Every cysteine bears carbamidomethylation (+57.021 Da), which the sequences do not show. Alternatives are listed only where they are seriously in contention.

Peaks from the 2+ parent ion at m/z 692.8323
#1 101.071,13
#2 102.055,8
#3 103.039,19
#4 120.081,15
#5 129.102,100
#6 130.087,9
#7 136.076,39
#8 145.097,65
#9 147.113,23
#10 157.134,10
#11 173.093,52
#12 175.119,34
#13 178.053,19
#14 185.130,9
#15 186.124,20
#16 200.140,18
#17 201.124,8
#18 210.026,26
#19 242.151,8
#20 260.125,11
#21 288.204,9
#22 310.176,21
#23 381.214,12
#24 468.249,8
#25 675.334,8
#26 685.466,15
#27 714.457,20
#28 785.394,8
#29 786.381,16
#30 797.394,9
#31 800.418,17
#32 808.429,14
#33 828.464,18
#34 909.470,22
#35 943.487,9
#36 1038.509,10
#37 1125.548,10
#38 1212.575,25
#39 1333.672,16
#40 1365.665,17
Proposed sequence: TASSETAENIAKY
Confidence: firm
PTMs: none; Formula: C58H93N15O24; Calculated monoisotopic mass: 1383.6518 Da; Share of listed intensity explained: 36%; Taxon: Saccharomyces cerevisiae; Neutral mass: 1383.650 Da; Residues the ladder does not order: T1-A2, A7-I10, K12-Y13
Peak identities: 102.06 Imm-E | 136.08 Imm-Y | 145.10 a2 | 173.09 b2 | 260.13 b3 | 310.18 y2 | 381.21 y3 | 808.43 y7 | 909.47 y8 | 1038.51 y9 | 1125.55 y10 | 1212.58 y11

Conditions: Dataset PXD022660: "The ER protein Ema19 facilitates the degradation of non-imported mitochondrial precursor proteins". Species listed for the study: Chlamydomonas reinhardtii and Saccharomyces cerevisiae. The sample: material: cell lysate; medium: full medium with 2% glucose; extract: GFP-Trap co-immunoprecipitation, on-bead tryptic digest. Peptides were generated by digestion with trypsin. Acquisition was done on Q Exactive HF. The peak lists were processed by MaxQuant, which moves fragments of known charge to their 1+ m/z.